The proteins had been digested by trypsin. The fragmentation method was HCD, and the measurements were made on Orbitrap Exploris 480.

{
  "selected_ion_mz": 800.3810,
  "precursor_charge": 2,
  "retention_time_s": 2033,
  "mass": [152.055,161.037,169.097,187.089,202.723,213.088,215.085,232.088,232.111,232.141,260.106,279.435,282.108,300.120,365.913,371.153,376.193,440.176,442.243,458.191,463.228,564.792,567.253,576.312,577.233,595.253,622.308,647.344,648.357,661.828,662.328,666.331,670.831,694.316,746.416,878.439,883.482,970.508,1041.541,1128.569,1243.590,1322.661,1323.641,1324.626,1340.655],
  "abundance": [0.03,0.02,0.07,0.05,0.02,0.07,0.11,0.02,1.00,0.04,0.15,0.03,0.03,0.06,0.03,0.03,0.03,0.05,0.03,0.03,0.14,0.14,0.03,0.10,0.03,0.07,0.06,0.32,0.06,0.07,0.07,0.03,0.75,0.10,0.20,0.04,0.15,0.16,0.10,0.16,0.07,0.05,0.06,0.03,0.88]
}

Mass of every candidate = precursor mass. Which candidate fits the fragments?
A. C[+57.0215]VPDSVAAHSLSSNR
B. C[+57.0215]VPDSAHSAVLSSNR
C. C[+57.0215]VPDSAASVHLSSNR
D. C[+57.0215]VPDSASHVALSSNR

D, C[+57.0215]VPDSASHVALSSNR.

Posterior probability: 0.99
Labelled peaks: 232.111: a2, 1340.655: y13, 670.831: y13++, 647.344: y6, 746.416: y7, 1128.569: y11, 970.508: y9, 883.482: y8, 260.106: b2, 564.792: y11++, 463.228: y4, 576.312: y5, 1041.541: y10, 662.328: y13-NH3++, 661.828: y13-H2O++, 213.088: PD internal, 1243.590: y12, 622.308: y12++, 300.120: PDS internal, 1323.641: y13-NH3, 1322.661: y13-H2O, 282.108: PDS-H2O internal, 442.243: y8++, 376.193: y3, 371.153: PDSA internal, 458.191: PDSAS internal